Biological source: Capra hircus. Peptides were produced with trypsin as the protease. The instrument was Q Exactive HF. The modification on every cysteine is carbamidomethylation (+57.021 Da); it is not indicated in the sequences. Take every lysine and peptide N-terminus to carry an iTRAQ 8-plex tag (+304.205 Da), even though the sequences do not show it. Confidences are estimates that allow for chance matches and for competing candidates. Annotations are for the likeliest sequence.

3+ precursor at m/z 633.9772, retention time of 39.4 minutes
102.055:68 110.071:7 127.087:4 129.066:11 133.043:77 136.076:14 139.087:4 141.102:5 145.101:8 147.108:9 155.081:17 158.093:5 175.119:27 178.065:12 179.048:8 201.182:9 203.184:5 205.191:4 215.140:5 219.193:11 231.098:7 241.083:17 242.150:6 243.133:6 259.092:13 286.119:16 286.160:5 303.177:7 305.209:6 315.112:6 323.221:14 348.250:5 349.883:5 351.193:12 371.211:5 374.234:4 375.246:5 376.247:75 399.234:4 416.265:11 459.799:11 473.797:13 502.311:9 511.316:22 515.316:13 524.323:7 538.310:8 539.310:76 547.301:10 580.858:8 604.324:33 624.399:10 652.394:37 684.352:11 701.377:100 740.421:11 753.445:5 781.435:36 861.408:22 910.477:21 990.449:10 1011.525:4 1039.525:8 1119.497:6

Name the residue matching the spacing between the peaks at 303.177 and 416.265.
The step is 113.088; leucine or isoleucine (L/I) has residue mass 113.084 and matches it.

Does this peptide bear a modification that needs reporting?
Nope.

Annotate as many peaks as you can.
175.119 [y1], 303.177 [y2], 416.265 [y3], 547.301 [y4], 604.324 [y5], 701.377 [y6], 351.193 [y6^2], 861.408 [y7], 990.449 [y8], 1119.497 [y9], 376.247 [b1], 539.310 [b2], 652.394 [b3], 781.435 [b4], 910.477 [b5], 1039.525 [b6], 158.093 [y1-17], 399.234 [y3-17], 684.352 [y6-17], 348.250 [a1], 511.316 [a2], 624.399 [a3], 753.445 [a4], 1011.525 [a6], 127.087 [internal PG-28], 155.081 [internal PG], 215.140 [internal LE-28], 231.098 [internal EE-28], 241.083 [internal EE-18], 242.150 [internal LQ], 243.133 [internal LE], 259.092 [internal EE], 315.112 [internal CPG], 102.055 [immonium E], 133.043 [immonium C(cam)], 136.076 [immonium Y]

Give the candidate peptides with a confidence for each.
AYLEEECPGMLQR
Estimated confidence: 99%

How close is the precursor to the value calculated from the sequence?
Calc. m/z 633.9797, error -4.0 ppm.

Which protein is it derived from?
Zinc-alpha-2-glycoprotein (A0A8C2SB35), residues 199 to 211 (not unique: other genes encoding it, 2).

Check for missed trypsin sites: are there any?
None were missed.

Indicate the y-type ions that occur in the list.
y1, y2, y3, y4, y5, y6, y7, y8 and y9.